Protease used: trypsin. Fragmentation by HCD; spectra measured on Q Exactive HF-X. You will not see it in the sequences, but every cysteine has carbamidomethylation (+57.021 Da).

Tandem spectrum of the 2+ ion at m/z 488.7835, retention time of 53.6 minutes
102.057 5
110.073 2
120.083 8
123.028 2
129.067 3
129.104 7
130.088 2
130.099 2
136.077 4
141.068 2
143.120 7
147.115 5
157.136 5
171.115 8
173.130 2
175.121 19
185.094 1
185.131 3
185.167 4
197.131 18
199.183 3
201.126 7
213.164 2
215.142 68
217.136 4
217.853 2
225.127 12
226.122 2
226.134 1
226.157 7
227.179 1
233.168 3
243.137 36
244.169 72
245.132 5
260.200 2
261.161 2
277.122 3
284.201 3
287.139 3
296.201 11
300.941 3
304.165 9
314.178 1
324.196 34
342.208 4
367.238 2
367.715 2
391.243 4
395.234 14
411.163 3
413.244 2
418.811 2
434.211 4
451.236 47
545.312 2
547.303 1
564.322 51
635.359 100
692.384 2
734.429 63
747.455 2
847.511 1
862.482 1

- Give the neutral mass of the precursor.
  The neutral mass is 975.552 Da, from (m/z − 1.00728) × 2.

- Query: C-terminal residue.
  Residue: arginine (R).

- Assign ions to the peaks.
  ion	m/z
a1	102.057
Imm-F	120.083
internal VA-CO	143.120
internal AL-CO	157.136
internal VA	171.115
y1	175.121
internal AL	185.131
internal LV-CO	185.167
internal LV	213.164
a2	215.142
b2-H2O	225.127
internal LF-CO	233.168
b2	243.137
internal LF	261.161
internal FE	277.122
internal LVA	284.201
y2-NH3	287.139
y2	304.165
b3-H2O	324.196
b3	342.208
y6(2+)	367.715
b4-H2O	395.234
b4	413.244
y3-NH3	434.211
y3	451.236
y4	564.322
y5	635.359
y6	734.429
y7	847.511

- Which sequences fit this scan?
  ELVALFER (confidence 0.99)

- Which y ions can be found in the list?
  y1, y2, y3, y4, y5, y6 and y7.

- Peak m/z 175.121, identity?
  m/z 175.121 corresponds to y1, i.e. the last residue (R), charge 1+.